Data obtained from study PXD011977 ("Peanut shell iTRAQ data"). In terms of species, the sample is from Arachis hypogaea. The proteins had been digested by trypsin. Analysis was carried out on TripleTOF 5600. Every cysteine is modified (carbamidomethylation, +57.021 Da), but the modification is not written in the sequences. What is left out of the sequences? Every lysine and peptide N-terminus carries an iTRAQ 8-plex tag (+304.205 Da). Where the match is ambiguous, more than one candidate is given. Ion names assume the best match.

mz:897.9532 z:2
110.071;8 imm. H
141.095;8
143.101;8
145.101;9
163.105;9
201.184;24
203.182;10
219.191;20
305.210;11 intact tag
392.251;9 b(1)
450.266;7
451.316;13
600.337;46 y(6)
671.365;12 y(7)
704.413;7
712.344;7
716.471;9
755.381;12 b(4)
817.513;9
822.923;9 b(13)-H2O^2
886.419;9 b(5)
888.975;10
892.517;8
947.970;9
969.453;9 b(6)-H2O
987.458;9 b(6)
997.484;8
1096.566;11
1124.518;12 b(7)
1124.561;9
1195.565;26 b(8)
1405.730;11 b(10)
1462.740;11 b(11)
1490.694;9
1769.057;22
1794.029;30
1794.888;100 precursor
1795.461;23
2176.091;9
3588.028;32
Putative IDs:
- SAEYMTHAPLGSLN	high
PTMs: only the fixed ones; Molecular formula: C71[13C]7H123N20[15N]O25S; Share of listed intensity explained: 48%; Bond coverage: 8 of 13; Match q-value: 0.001; Observed mass: 1793.892 Da; Residues whose order the peaks leave open: A2-Y4, P9-L10, S12-N14